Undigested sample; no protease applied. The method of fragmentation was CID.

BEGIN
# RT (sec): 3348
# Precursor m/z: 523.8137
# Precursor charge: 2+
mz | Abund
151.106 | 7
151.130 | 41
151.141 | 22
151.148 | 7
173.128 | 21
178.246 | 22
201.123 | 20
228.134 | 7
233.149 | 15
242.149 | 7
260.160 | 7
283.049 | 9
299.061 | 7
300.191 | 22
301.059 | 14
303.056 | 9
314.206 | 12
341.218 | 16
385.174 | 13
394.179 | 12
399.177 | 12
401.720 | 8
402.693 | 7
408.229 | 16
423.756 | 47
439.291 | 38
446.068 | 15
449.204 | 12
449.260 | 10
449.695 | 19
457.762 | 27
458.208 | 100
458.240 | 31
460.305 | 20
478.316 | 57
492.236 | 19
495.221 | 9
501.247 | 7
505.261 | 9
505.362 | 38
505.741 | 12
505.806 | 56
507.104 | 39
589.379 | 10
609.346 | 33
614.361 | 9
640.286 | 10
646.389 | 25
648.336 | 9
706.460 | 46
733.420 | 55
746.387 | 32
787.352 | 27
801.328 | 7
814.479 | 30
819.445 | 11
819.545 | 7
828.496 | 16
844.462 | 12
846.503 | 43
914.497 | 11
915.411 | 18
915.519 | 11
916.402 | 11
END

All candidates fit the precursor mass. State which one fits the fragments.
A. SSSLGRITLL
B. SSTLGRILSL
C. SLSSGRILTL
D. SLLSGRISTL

Selected: D, SLLSGRISTL. Matched ions (b and y): 2 for A, 2 for B, 6 for C and 10 for D.

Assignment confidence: 99%
Ions assigned:
173.128 → a2
201.123 → b2
233.149 → y2
314.206 → b3
423.756 → y8(2+)
449.260 → b9-H2O(2+)
614.361 → b6
646.389 → y6
733.420 → y7
814.479 → b8
828.496 → y8-H2O
846.503 → y8
915.519 → b9